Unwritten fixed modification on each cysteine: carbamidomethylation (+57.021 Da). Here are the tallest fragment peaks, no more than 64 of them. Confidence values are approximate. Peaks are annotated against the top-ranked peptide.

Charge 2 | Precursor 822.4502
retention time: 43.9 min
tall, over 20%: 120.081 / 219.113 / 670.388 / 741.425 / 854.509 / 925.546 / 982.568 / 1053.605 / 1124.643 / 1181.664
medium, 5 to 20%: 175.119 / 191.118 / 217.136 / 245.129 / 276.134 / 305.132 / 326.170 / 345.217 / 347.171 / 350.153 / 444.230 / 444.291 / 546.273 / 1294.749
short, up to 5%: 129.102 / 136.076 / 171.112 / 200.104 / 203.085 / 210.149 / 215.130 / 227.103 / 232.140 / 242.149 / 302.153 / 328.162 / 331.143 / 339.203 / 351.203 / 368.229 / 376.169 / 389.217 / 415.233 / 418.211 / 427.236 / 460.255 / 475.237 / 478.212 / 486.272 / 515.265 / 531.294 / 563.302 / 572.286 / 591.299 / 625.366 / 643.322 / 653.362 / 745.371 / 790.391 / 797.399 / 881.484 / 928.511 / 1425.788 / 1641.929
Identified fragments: 175.119 y1; 232.140 y2; 444.291 y4; 670.388 y6; 741.425 y7; 854.509 y8; 925.546 y9; 982.568 y10; 1053.605 y11; 1124.643 y12; 1181.664 y13; 1294.749 y14; 1425.788 y15; 219.113 b2; 350.153 b3; 591.299 b6; 790.391 b9; 653.362 y6-NH3; 191.118 a2; 563.302 a6; 171.112 internal-LG; 200.104 internal-GAA; 203.085 internal-AM; 227.103 internal-PE; 242.149 internal-LGA; 302.153 internal-MLG; 326.170 internal-PEV; 120.081 immonium F
First choice: FAMLGAAGAIAPEVLGR, 99%
Molecular formula: C74H122N20O20S | Error: -0.4 ppm | Explained intensity: 81% | Cleavages seen: 13 of 16 | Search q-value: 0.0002 | Observed mass: 1642.886 Da | Residues the ladder does not order: F1-A2, P12-E13, V14-L15

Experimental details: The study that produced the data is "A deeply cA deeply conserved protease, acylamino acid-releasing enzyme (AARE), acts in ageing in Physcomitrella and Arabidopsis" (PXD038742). The study examines the role of acylamino acid-releasing enzymes (AARE), proteases acting on oxidized proteins, in plant ageing in the moss Physcomitrella and in Arabidopsis. Proteomics here covers immunoprecipitations of Citrine-tagged PpAARE isoforms from Physcomitrella protonema to identify the tagged protein and its interaction partners, including other AARE isoforms. The sample: organism: Physcomitrella patens. Enzyme used for proteolysis: trypsin. The mass spectrometer used for acquisition was Q Exactive.